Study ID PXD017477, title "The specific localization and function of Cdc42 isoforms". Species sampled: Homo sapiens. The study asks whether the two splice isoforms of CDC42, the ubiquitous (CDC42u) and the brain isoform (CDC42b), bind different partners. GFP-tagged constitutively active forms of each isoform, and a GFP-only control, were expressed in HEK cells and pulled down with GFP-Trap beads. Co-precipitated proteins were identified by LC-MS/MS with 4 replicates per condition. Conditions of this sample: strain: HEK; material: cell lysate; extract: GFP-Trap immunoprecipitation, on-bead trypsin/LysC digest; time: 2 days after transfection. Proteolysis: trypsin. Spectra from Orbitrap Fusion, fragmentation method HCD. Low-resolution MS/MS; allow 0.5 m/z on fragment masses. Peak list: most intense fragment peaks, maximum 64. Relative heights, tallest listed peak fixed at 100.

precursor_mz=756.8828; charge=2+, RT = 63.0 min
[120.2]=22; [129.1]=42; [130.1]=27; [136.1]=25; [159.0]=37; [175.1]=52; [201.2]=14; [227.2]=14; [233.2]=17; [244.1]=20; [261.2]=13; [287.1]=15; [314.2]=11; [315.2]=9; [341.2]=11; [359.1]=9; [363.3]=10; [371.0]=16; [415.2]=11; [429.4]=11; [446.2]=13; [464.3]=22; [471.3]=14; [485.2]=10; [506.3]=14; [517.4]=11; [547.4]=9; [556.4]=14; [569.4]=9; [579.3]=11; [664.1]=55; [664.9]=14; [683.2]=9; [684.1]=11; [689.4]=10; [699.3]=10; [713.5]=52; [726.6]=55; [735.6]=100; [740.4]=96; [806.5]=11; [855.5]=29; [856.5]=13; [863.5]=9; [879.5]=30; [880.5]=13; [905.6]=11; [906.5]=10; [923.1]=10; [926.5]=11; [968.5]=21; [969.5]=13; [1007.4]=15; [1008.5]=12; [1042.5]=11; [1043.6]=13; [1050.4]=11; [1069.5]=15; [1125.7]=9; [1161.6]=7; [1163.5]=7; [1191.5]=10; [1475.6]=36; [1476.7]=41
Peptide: GEQRYPFEALFR
Confidence: secure
Modified residues: none; Monoisotopic mass: 1511.7521 Da; Mass error: -0.7 ppm; Explained intensity: 26%; Backbone bonds with an ion: 6 of 11; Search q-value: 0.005; Source protein: Vacuolar protein sorting-associated protein 52 homolog (VPS52, Q8N1B4); Protein positions: 372-383; Neutral mass: 1511.751 Da; Residues whose order the peaks leave open: G1-E2, Q3-R4, P6-E8, A9-L10
Annotated peaks: {"664.1": "y10^2+", "175.1": "y1", "159.0": "a2", "879.5": "y7", "136.1": "immonium Y", "120.2": "immonium F", "1007.4": "b8", "287.1": "a3", "506.3": "y4", "471.3": "b4", "880.5": "y7 13C", "1008.5": "b8 13C", "1042.5": "y8", "1191.5": "b10", "1163.5": "a10"}